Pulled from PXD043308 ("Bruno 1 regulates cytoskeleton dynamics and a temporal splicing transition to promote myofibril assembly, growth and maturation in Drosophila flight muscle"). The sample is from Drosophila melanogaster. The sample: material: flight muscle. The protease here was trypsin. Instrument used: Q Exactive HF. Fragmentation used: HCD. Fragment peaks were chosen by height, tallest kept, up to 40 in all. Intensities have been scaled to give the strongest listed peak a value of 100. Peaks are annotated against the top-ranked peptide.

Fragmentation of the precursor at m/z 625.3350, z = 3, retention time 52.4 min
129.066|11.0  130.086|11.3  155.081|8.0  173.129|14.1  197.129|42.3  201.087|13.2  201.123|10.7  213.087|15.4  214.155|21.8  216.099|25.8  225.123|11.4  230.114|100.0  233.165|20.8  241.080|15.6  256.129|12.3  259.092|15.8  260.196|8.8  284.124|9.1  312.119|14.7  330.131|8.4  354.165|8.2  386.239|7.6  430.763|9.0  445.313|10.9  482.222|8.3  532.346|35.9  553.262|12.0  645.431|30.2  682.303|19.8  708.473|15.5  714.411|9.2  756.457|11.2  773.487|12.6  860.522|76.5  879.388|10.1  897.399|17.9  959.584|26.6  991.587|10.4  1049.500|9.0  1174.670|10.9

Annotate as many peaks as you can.
130.086	y1-NH3
173.129	internal LS-CO
201.087	internal EA
201.123	internal LS
214.155	a2
216.099	internal SQ
225.123	b2-NH3
241.080	internal EE-H2O
259.092	internal EE
260.196	y2
312.119	internal EEA-H2O
330.131	internal EEA
354.165	b3-NH3
386.239	internal LSK(+57.02)
430.763	y7²⁺
445.313	y3
482.222	b4-H2O
532.346	y4
553.262	b5-H2O
645.431	y5
682.303	b6-H2O
756.457	y6-NH3
773.487	y6
860.522	y7
897.399	b8-H2O
959.584	y8
1174.670	y10

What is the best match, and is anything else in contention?
QLEEAESQVSQLSK(+57.02)IK - high